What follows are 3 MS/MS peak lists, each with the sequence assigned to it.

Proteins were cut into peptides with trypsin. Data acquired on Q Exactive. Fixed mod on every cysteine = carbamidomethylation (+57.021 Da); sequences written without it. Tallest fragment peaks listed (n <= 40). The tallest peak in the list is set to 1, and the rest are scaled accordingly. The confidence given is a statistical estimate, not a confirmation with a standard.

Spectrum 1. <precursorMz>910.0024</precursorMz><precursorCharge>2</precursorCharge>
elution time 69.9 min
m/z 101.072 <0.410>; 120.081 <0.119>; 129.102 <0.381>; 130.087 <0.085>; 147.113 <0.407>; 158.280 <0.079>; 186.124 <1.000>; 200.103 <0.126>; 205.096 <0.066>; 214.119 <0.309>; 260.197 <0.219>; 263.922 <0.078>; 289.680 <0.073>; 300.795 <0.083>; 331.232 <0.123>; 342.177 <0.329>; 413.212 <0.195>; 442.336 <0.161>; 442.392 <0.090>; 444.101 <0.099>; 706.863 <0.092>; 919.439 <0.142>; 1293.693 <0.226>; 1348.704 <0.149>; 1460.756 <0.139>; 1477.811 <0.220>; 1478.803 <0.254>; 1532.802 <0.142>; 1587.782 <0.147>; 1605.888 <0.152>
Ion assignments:
147.113: y_1 +K
260.197: y_2 +L
331.232: y_3 +A
1293.693: y_11
1477.811: y_13 +AL
1605.888: y_14 +Q
214.119: b_2 +NV
342.177: b_3 +Q
413.212: b_4 +A
919.439: b_8
129.102: y_1-H2O
130.087: y_1-NH3
186.124: a_2
200.103: internal QA
101.072: imm Q
1478.803: y_13 isotope
Sequence: NVQALEIELQSQLALK, carrying a sodium ion in place of a proton (+21.982 Da) at an undetermined site
Assignment confidence: 90%

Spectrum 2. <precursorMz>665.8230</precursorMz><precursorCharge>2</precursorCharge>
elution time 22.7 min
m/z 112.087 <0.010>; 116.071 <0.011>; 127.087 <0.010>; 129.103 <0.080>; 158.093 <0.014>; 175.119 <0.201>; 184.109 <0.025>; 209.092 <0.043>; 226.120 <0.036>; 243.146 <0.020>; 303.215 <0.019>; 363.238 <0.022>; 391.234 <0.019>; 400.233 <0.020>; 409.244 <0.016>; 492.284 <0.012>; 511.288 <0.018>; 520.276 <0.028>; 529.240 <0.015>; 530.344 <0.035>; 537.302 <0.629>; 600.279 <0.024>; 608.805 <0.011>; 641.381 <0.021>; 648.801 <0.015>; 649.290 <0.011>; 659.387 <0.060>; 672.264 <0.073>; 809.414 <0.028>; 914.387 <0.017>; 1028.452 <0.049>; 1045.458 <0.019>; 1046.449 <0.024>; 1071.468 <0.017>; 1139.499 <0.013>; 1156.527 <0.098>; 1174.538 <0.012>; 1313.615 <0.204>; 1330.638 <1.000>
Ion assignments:
175.119: y_1 +R
303.215: y_2 +K
530.344: y_4 +IN
659.387: y_5 +E
608.805: y_9^2+
243.146: b_2 +NK
672.264: b_5 +YE(+21.98)D
914.387: b_7 +EI
1156.527: b_9 +NK
158.093: y_1-NH3
400.233: y_3-NH3
641.381: y_5-H2O
1071.468: y_8-NH3
226.120: b_2-NH3
1139.499: b_9-NH3
1330.638: p
112.087: imm R-NH3
Sequence: NKYEDEINKR + a sodium ion in place of a proton (+21.982 Da) (site open)
Assignment confidence: 90%

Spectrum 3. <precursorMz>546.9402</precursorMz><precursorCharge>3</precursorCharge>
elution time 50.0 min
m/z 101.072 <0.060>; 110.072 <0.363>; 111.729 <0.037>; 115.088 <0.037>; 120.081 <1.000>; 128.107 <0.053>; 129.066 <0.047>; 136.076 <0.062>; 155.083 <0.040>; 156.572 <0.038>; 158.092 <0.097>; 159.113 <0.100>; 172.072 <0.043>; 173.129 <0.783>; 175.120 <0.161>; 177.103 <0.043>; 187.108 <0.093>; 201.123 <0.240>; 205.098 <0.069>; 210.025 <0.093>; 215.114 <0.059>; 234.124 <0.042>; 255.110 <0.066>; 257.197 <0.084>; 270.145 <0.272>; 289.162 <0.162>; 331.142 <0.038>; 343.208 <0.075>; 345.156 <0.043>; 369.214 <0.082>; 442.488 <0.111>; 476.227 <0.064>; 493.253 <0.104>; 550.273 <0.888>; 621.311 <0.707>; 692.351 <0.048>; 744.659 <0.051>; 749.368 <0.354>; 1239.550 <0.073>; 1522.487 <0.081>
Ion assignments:
175.120: y_1 +R
289.162: y_3 +GG
493.253: y_5 +GF
550.273: y_6 +G
621.311: y_7 +A
692.351: y_8 +A
749.368: y_9 +G
201.123: b_2 +SI
158.092: y_1-NH3
215.114: y_2-NH3
476.227: y_5-NH3
270.145: b_3-H2O
369.214: b_4-H2O
173.129: a_2
101.072: internal AG-CO
129.066: internal AG
159.113: internal SV-CO
172.072: internal GGG
177.103: internal GF-CO
187.108: internal SV
205.098: internal GF
120.081: imm F
Sequence: SISVAGGGGGFGAAGGFGGR
Assignment confidence: 90%
Share of listed intensity explained: 80%; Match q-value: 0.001